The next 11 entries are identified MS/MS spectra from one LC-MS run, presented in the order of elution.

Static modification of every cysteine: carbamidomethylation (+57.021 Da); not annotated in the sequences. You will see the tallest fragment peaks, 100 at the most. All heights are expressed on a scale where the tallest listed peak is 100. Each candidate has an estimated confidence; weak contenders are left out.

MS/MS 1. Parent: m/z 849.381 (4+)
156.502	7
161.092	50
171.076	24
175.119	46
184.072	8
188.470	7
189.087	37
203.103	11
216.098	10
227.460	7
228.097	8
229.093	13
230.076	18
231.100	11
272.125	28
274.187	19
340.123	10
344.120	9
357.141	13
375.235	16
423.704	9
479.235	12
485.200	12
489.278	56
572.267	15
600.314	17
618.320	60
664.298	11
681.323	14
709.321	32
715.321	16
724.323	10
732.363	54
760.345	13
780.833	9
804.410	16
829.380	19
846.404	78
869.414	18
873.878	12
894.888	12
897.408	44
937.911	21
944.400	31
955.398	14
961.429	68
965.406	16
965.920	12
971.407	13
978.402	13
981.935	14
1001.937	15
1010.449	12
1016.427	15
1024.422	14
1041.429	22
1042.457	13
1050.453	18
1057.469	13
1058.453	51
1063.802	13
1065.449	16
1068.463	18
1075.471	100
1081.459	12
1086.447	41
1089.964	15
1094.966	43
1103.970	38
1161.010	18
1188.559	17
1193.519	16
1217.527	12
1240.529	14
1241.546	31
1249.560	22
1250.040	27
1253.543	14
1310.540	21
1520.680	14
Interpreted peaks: y1+ +R (175.119) | y2+ +V (274.187) | y3+ +T (375.235) | y4+ +N (489.278) | y5+ +E (618.320) | y6+ +N (732.363) | y7+ +N (846.404) | y7++ (423.704) | y8+ +D (961.429) | y9+ +N (1075.471) | y10+ +I (1188.559) | y14+ (1520.680) | y23++ (1249.560) | b2+ +ST (189.087) | b7+ (760.345) | b8+ +H (897.408) | b12+ (1253.543) | b16++ (873.878) | b17++ +Q (937.911) | b20++ +SSS (1068.463) | b21++ +A (1103.970) | b23++ +IN (1217.527) | y5-H2O+ (600.314) | y7-NH3+ (829.380) | y8-NH3+ (944.400) | y9-H2O+ (1057.469) | y9-NH3+ (1058.453) | y23-H2O++ (1240.529) | b2-H2O+ (171.076) | b3-H2O+ (272.125) | b19-NH3++ (1016.427) | b21-H2O++ (1094.966) | a2+ (161.092) | a8+ (869.414) | internal TT (203.103) | internal QS (216.098) | internal NN (229.093) | internal ND (230.076) | internal NDN (344.120) | internal PGSD (357.141) | internal NNLH (479.235) | internal PGSDQ (485.200)
Interpretation: STTENNLHPGSDQPMHQSSSAINDNNENTVR
P(correct): 99%
Modifications: none
Chemical formula: C134H212N46O56S
Calculated monoisotopic mass: 3393.4876 Da
Matched intensity: 67%

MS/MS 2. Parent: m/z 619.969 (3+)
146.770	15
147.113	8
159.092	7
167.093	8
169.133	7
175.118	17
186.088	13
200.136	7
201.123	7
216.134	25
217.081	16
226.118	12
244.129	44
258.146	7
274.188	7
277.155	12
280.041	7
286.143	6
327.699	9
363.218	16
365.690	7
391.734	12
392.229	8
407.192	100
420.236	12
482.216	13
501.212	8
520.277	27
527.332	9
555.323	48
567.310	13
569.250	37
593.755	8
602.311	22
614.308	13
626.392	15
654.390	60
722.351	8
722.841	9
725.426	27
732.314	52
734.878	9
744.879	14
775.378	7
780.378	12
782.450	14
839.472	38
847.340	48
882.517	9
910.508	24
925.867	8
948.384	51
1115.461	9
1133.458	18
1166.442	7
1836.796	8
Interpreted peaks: y1+ +R (175.118) | y3+ +CF (482.216) | y4+ +S (569.250) | y5+ +Y (732.314) | y6+ +D (847.340) | y7+ +T (948.384) | y10+ +GGA (1133.458) | b5+ (555.323) | b6+ +V (654.390) | b6++ (327.699) | b7+ +A (725.426) | b7++ (363.218) | b8+ +G (782.450) | b9+ +G (839.472) | b9++ (420.236) | b10+ +A (910.508) | y8-H2O++ (501.212) | y10-H2O+ (1115.461) | y11-H2O++ (593.755) | a5+ (527.332) | a10+ (882.517) | internal AGG (186.088) | internal TD (217.081)
Interpretation: RVEGLVAGGATDYSCFR
P(correct): 99%
Modifications: only the fixed ones
Chemical formula: C79H124N24O26S
Calculated monoisotopic mass: 1856.8839 Da
Matched intensity: 54%

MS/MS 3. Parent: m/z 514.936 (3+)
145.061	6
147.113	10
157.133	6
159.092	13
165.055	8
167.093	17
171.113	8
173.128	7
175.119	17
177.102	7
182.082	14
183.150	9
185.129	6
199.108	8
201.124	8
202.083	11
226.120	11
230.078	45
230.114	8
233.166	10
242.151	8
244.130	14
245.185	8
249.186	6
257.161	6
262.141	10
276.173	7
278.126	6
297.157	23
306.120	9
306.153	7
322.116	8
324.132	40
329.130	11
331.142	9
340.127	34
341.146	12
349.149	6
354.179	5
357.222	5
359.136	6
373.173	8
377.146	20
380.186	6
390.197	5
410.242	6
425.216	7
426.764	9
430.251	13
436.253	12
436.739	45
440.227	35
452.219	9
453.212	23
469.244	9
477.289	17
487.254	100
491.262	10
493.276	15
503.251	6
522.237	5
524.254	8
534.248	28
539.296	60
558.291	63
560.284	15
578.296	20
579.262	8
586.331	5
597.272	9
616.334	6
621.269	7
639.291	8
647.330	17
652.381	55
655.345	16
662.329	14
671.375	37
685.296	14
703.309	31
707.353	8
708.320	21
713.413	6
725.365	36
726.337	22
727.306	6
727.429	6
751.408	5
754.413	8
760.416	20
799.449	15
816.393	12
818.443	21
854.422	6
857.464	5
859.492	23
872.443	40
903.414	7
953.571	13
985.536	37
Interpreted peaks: y1+ +K (147.113) | y2+ +D (262.141) | y3+ +Q (390.197) | y4+ +P (487.254) | y4++ (244.130) | y5+ +A (558.291) | y6+ +L (671.375) | y7+ +F (818.443) | b2+ +KF (276.173) | b4+ +SQ (491.262) | b5+ +S (578.296) | b6+ +F (725.365) | y3-NH3+ (373.173) | y4-H2O+ (469.244) | b5-H2O+ (560.284) | b6-H2O+ (707.353) | b6-H2O++ (354.179) | b7-H2O+ (854.422) | internal APQ (297.157) | internal PQD (341.146) | internal LAPQ (410.242)
Interpretation: KFSQSFFLAPQDK
P(correct): 99%
Modifications: none
Chemical formula: C73H107N17O20
Calculated monoisotopic mass: 1541.7878 Da
Matched intensity: 27%

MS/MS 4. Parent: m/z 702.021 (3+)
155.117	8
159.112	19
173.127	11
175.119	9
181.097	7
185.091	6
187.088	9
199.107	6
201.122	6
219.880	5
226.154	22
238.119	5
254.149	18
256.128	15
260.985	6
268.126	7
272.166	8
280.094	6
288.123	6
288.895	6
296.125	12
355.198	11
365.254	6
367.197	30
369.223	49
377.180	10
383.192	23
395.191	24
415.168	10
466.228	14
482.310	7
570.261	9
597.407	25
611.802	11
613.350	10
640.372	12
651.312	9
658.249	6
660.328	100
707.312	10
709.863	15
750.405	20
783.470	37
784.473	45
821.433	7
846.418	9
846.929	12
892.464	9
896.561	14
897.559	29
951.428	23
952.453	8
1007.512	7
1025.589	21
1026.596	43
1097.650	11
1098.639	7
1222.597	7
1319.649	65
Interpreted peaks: y1+ +R (175.119) | y3+ +PP (369.223) | y4+ +L (482.310) | y5+ +M (613.350) | y6+ +H (750.405) | y9+ +DAA (1007.512) | y11+ +SQ (1222.597) | y11++ (611.802) | y12+ +P (1319.649) | y12++ (660.328) | y13++ +V (709.863) | y6-NH3++ (367.197) | b3-H2O+ (296.125) | b4-H2O+ (395.191) | b5-H2O+ (466.228) | a2+ (199.107) | internal TV-CO (173.127) | internal PS (185.091) | internal TV (201.122) | internal PSVA (355.198)
Interpretation: EPSVATTVPSQDAAHMLPPR
P(correct): 99%
Modifications: none
Chemical formula: C90H146N26O30S
Calculated monoisotopic mass: 2103.0419 Da
Matched intensity: 44%

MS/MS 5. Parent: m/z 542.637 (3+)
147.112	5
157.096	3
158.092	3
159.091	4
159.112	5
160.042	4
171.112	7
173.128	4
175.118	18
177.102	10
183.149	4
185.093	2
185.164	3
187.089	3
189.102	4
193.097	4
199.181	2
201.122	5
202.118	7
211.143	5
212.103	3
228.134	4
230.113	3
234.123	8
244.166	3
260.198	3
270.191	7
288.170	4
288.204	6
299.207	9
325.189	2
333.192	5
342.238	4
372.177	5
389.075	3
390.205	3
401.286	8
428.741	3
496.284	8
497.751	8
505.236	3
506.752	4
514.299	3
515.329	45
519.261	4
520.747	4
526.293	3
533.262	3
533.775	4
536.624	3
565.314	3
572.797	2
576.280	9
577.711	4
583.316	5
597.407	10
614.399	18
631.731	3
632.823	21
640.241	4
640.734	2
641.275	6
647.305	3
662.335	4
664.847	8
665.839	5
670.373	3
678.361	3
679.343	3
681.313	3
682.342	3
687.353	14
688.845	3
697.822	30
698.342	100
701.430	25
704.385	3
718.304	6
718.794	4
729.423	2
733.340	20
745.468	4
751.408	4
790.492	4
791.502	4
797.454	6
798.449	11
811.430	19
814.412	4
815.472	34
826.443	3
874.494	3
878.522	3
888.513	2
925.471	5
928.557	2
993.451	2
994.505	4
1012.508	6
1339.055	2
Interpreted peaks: y1+ +R (175.118) | y2+ +L (288.204) | y3+ +L (401.286) | y4+ +N (515.329) | y5+ +V (614.399) | y6+ +S (701.430) | y7+ +N (815.472) | y8+ +I (928.557) | b2+ +RL (270.191) | b4+ +PE (496.284) | b5+ +S (583.316) | b6+ +D (698.342) | b7+ +I (811.430) | b8+ +N (925.471) | b9+ +S (1012.508) | b9++ (506.752) | y1-NH3+ (158.092) | y7-H2O+ (797.454) | y7-NH3+ (798.449) | b5-H2O+ (565.314) | b6-NH3+ (681.313) | b9-H2O+ (994.505) | b9-H2O++ (497.751) | precursor-H2O+++ (536.624) | internal LP-CO (183.149) | internal LP (211.143) | internal IN (228.134)
Interpretation: RLPESDINSVNLLR
P(correct): 99%
Modifications: none
Chemical formula: C69H120N22O23
Calculated monoisotopic mass: 1624.8897 Da
Matched intensity: 50%

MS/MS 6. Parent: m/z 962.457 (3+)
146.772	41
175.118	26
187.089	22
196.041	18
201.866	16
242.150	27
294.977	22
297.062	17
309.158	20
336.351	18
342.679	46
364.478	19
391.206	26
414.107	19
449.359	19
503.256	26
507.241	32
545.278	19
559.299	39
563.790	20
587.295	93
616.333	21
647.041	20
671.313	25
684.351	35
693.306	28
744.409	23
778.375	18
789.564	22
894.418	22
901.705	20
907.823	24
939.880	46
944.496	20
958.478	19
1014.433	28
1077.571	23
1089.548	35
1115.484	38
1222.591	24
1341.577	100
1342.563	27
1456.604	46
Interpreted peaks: y5+ (507.241) | y7+ +AD (693.306) | y10+ +GTY (1014.433) | y11+ +T (1115.484) | y13+ +PE (1341.577) | y14+ +D (1456.604) | b6+ (587.295) | b7+ +P (684.351) | b7++ (342.679) | b8++ +P (391.206) | b11+ +PPN (1089.548) | b11++ (545.278) | b10-NH3+ (958.478) | a6+ (559.299) | internal LQ (242.150) | internal PPN (309.158)
Interpretation: KGGACIPPPPNLQVDPETGTYADGSTDK
P(correct): 90%
Modifications: only the fixed ones
Chemical formula: C123H193N33O45S
Calculated monoisotopic mass: 2884.3549 Da
Matched intensity: 51%

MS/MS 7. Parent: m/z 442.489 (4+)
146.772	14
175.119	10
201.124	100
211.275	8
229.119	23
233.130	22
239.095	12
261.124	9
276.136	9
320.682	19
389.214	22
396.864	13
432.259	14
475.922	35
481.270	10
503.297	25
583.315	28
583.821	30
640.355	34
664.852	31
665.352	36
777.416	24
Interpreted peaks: y1+ +R (175.119) | y4+ +GLS (432.259) | y5+ +A (503.297) | y6+ +H (640.355) | y6++ (320.682) | y7+ +H (777.416) | y7++ (389.214) | y9++ +AI (481.270) | y11++ +GF (583.315) | y12++ +Y (664.852) | y13+++ +P (475.922) | b2+ +DI (229.119) | a2+ (201.124) | internal PY-CO (233.130) | internal PY (261.124) | internal GFA (276.136) | y11++ 13C (583.821) | y12++ 13C (665.352)
Interpretation: DILPYGFAIHHAGLSR
P(correct): 99%
Modifications: none
Chemical formula: C82H123N23O21
Calculated monoisotopic mass: 1765.9264 Da
Matched intensity: 91%

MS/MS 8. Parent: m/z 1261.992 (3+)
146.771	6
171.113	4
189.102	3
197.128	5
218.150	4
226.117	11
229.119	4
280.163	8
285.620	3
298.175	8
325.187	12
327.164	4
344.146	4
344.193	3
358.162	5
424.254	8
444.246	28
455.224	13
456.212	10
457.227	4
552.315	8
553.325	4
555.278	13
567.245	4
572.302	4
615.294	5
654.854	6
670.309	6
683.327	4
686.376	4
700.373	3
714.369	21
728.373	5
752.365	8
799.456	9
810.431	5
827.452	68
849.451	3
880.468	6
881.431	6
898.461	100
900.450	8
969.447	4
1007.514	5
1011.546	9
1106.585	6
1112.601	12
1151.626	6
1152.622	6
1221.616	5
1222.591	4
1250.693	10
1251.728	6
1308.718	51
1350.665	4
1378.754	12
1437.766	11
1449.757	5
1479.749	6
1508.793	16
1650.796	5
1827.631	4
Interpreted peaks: y2+ +AK (218.150) | y4+ +PE (444.246) | y5+ +Q (572.302) | y6+ +Q (700.373) | y8+ +PT (898.461) | y9+ +I (1011.546) | y10+ +T (1112.601) | y12+ +PV (1308.718) | y12++ (654.854) | y13+ +E (1437.766) | y14+ +A (1508.793) | b5+ (615.294) | b6+ +V (714.369) | b7+ +I (827.452) | b10+ +PQV (1151.626) | b11+ +V (1250.693) | b12+ +Q (1378.754) | y5-NH3+ (555.278) | y6-NH3+ (683.327) | y8-H2O+ (880.468) | y8-NH3+ (881.431) | b7-NH3+ (810.431) | a7+ (799.456) | internal VA (171.113) | internal PV (197.128) | internal PQ (226.117) | internal EV (229.119) | internal PVT-H2O (280.163) | internal PVT (298.175) | internal PQV (325.187) | internal QPT (327.164) | internal VDE (344.146) | internal EVE (358.162) | internal PQVV (424.254) | internal PTQQ (455.224) | internal VEEV (457.227) | internal PQVVQ (552.315) | b10+ 13C (1152.622)
Interpretation: KEVEEVIPQVVQPTEQVDEVAEPVTIPTQQPEAK
P(correct): 90%
Modifications: none
Chemical formula: C166H271N41O59
Calculated monoisotopic mass: 3782.9466 Da
Matched intensity: 81%

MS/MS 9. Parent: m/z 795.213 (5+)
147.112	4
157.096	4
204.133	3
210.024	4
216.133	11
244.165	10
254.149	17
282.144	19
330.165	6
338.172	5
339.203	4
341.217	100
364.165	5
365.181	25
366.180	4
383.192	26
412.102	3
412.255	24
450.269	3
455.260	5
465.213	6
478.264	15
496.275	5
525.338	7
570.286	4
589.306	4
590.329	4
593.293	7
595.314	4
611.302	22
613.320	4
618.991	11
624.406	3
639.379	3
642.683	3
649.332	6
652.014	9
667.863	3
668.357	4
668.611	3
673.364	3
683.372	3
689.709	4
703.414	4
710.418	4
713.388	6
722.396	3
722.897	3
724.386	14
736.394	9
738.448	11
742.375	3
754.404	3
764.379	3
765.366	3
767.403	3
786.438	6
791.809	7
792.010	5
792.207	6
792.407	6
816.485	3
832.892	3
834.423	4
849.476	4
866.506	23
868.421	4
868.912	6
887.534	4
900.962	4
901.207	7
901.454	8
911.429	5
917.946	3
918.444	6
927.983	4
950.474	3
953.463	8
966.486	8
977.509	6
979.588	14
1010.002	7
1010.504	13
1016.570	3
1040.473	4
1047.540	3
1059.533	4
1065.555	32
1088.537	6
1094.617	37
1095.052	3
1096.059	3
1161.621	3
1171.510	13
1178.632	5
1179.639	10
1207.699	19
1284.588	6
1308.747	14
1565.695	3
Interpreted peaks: y1+ +K (147.112) | y3+ +GC (364.165) | y4+ +T (465.213) | y6+ +AL (649.332) | y8+ +FD (911.429) | y9+ +E (1040.473) | y10+ +M (1171.510) | y11+ +I (1284.588) | y14+ +GSH (1565.695) | y15++ +V (832.892) | y17++ +VA (917.946) | y18++ +A (953.463) | y19++ +I (1010.002) | y20++ +V (1059.533) | y21++ +A (1095.052) | y24+++ +PSQ (834.423) | b2+ +GV (157.096) | b7+ (710.418) | b13++ (667.863) | b14++ +H (736.394) | b17+++ +PSQ (595.314) | b18++ +A (927.983) | b18+++ (618.991) | b19++ +V (977.509) | b19+++ (652.014) | b20+++ +I (689.709) | b21+++ +A (713.388) | a3+ (216.133) | precursor-NH3^5 (791.809) | internal PLQ (339.203) | internal AVAV (341.217) | internal VSKP (412.255) | precursor-NH3^5 13C (792.010) | precursor-NH3^5 13C2 (792.207) | precursor-NH3^5 13C3 (792.407) | y17++ 13C (918.444) | y19++ 13C (1010.504)
Interpretation: GVSKPLQPHTAAFHPSQAVIAVAVGSHIMEFDALTGCK
P(correct): 99%
Modifications: only the fixed ones
Chemical formula: C177H279N49O51S2
Calculated monoisotopic mass: 3971.0186 Da
Matched intensity: 40%

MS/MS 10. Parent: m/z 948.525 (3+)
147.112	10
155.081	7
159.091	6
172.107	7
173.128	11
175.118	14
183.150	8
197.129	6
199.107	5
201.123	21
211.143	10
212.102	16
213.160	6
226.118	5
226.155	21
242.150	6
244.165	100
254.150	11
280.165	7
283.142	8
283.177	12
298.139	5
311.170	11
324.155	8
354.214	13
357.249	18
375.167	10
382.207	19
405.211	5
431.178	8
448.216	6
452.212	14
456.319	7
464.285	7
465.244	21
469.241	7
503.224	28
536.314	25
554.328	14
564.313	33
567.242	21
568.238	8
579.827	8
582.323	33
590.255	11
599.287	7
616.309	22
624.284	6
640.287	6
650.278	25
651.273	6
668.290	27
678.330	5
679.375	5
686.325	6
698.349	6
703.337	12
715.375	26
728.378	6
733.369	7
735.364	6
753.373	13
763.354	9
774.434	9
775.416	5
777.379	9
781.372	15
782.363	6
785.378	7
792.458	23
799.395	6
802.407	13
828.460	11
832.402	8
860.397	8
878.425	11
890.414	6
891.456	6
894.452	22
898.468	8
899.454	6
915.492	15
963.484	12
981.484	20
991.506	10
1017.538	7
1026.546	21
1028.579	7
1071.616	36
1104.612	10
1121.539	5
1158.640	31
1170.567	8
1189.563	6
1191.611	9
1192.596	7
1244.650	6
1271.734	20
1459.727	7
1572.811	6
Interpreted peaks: y1+ +K (147.112) | y2+ +P (244.165) | y3+ +I (357.249) | y4+ +V (456.319) | y9+ (1071.616) | y9++ (536.314) | y10+ +S (1158.640) | y10++ (579.827) | y11+ +L (1271.734) | y18++ (1026.546) | b2+ +SI (201.123) | b7+ (582.323) | b8+ +P (679.375) | b9+ +L (792.458) | b15+ (1459.727) | b16+ +L (1572.811) | y2-H2O+ (226.155) | y18-H2O++ (1017.538) | b3-H2O+ (254.150) | b4-H2O+ (311.170) | b6-H2O+ (465.244) | b7-H2O+ (564.313) | a2+ (173.128) | a7+ (554.328) | internal GPG (212.102) | internal AGP (226.118) | internal IAG (242.150) | internal AGPG (283.142) | internal PPE (324.155) | internal PNY (375.167) | internal YQL (405.211) | internal PPEQ (452.212) | internal PGVPL (464.285) | internal PNYQ (503.224) | internal PPEQD (567.242) | internal PNYQL (616.309) | internal PPEQDT (668.290) | internal PNYQLV (715.375)
Interpretation: SIAGPGVPLPPEQDTLLSPNYQLVIPK
P(correct): 90%
Modifications: none
Chemical formula: C131H211N31O39
Calculated monoisotopic mass: 2842.5480 Da
Matched intensity: 56%

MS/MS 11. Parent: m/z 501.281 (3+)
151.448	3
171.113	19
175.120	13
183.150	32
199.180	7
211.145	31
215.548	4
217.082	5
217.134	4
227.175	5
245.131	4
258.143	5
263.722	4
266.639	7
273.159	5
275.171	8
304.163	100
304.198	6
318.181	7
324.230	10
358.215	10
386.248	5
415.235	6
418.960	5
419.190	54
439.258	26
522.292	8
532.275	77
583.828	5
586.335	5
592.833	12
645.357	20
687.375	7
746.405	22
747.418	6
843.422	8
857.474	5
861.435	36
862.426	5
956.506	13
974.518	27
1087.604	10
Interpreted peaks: y1+ +R (175.120) | y2+ +E (304.163) | y3+ +D (419.190) | y4+ +L (532.275) | y4++ (266.639) | y5+ +L (645.357) | y6+ +T (746.405) | y7+ +D (861.435) | y8+ +I (974.518) | y9+ +L (1087.604) | y10++ +P (592.833) | b2+ +GL (171.113) | b3+ +F (318.181) | b4+ +P (415.235) | b8+ (857.474) | y7-H2O+ (843.422) | y8-H2O+ (956.506) | y10-H2O++ (583.828) | internal PL-CO (183.150) | internal LI-CO (199.180) | internal PL (211.145) | internal DT (217.082) | internal FP-CO (217.134) | internal LI (227.175) | internal FP (245.131) | internal PLI (324.230) | internal LFP (358.215) | internal PLID (439.258)
Interpretation: GLFPLIDTLLDER
P(correct): 99%
Modifications: none
Chemical formula: C69H112N16O21
Calculated monoisotopic mass: 1500.8188 Da
Matched intensity: 88%

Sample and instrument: The sample was obtained from Arabidopsis thaliana. The study determines the structure and flexibility of the plant TPLATE endocytic complex by integrative structural approaches including crosslinking mass spectrometry. Digestion: trypsin.